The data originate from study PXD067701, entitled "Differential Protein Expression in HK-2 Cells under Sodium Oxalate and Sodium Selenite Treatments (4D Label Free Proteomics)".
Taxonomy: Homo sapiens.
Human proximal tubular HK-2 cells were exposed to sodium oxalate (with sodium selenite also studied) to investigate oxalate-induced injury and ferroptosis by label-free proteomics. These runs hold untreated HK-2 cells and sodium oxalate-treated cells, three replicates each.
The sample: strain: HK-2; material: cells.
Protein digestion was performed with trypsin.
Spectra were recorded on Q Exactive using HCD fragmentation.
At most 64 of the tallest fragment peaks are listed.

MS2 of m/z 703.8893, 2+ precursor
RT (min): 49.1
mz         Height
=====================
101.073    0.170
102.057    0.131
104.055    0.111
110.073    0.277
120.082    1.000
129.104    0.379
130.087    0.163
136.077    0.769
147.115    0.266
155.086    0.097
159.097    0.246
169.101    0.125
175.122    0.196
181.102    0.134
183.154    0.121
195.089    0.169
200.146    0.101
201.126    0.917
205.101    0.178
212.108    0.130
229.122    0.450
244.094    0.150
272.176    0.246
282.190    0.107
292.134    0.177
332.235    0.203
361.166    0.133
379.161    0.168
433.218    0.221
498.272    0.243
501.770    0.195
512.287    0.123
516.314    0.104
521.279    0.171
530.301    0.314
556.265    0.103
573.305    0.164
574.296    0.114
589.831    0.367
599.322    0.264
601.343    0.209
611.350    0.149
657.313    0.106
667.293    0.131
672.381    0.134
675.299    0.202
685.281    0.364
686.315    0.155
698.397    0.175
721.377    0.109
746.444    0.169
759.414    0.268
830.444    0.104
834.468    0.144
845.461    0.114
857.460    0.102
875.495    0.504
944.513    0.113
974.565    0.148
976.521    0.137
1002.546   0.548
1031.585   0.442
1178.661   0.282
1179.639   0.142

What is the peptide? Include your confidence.
DIFGVEETAIGKK - high

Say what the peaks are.
F immonium = 120.082; a2 = 201.126; y8 = 875.495; b2 = 229.122; y10 = 1031.585; y1-H2O = 129.104; y11 2+ = 589.831; y11 = 1178.661; y1 = 147.115; b4 = 433.218; y3 = 332.235; y7 = 746.444; y1-NH3 = 130.087; y9 = 974.565; E immonium = 102.057

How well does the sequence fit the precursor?
Error +13.3 ppm vs. calculated m/z 703.8799.

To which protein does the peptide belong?
Splicing factor 3A subunit 1 (SF3A1, Q15459), residues 475 to 487.